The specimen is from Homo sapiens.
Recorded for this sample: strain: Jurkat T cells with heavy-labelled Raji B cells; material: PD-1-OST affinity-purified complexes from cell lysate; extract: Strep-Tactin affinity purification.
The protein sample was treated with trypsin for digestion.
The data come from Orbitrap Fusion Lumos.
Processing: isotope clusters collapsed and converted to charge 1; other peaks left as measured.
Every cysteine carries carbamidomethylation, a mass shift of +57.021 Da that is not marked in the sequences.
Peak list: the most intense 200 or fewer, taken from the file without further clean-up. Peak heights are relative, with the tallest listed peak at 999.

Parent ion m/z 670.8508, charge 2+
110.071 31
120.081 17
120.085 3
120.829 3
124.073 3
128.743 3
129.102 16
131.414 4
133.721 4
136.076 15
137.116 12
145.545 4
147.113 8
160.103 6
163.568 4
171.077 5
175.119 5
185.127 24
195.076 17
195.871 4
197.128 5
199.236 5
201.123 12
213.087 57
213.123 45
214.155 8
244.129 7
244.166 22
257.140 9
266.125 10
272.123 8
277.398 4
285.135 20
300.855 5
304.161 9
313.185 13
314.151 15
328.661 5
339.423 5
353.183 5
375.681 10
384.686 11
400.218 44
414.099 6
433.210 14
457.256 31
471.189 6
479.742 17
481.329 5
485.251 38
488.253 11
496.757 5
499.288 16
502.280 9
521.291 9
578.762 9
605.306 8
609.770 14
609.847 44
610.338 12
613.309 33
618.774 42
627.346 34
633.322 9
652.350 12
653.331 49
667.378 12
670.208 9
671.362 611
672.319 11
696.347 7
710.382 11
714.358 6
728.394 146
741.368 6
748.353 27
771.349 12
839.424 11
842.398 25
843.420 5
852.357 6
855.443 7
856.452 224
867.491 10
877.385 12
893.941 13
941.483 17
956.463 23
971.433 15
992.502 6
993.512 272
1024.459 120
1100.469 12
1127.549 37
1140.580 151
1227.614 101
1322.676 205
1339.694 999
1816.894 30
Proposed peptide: LSFHQTQVSQR[Label:13C(6)15N(4)]
Confidence in the match: 99%
Modified residues: a heavy SILAC label on R11
Elemental formula: C51[13C]6H91N15[15N]4O18
Monoisotopic mass: 1339.6872 Da
Precursor mass error: -0.1 ppm
Explained intensity: 31%
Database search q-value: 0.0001
Protein: FAST kinase domain-containing protein 4 (TBRG4, Q969Z0)
Protein positions: 305-315
Protein's organism: Homo sapiens
Measured neutral mass: 1339.687 Da
Order taken from the database: none
Ions assigned: 110.071 [immonium H], 120.081 [immonium F], 185.127 [y1], 201.123 [b2], 313.185 [y2], 400.218 [y3], 457.256 [a4], 485.251 [b4], 488.253 [y8-H2O^2+], 499.288 [y4], 605.306 [y10-H2O^2+], 613.309 [b5], 627.346 [y5], 696.347 [b6-H2O], 710.382 [y6-H2O], 714.358 [b6], 728.394 [y6], 839.424 [y7-NH3], 856.452 [y7], 941.483 [b8], 993.512 [y8], 1140.580 [y9], 1227.614 [y10]